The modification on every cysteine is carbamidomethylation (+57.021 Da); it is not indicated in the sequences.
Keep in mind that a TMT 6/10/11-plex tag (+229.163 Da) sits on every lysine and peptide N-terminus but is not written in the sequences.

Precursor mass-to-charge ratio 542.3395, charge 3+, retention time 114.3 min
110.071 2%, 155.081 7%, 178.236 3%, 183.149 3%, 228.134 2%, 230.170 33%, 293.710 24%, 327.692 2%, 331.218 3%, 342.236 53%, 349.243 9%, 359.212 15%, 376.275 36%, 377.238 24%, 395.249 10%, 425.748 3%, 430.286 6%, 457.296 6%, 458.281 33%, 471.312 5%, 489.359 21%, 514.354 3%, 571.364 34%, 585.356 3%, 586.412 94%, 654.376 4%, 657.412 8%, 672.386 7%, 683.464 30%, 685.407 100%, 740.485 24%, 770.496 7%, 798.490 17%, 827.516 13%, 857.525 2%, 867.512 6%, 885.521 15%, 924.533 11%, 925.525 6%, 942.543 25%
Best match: EVLNISGPPLK
Estimated confidence: firm, 99%
Modifications: only the fixed ones
Chemical formula: C69[13C]8H131N15[15N]2O20
Source protein: Cytosol aminopeptidase (LAP3, A0ABI7ZES9)
Species: Felis catus
Residues whose order the peaks leave open: none
Peaks accounted for: 155.081 int(GP), 228.134 int(LN), 230.170 tag ion, 293.710 y3++, 331.218 a1, 342.236 y4++, 359.212 b1, 376.275 y1, 430.286 a2, 458.281 b2, 489.359 y2, 571.364 b3, 586.412 y3, 657.412 a4, 683.464 y4, 685.407 b4, 740.485 y5, 770.496 a5, 798.490 b5, 827.516 y6, 857.525 a6, 867.512 b6-H2O, 885.521 b6, 924.533 b7-H2O, 925.525 b7-NH3, 942.543 b7

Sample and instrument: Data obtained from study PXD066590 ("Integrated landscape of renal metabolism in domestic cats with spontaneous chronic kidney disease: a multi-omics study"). Species sampled: Felis catus. Conditions of this sample: material: kidney medulla. The sample was digested using trypsin. Instrument: Orbitrap Fusion Lumos.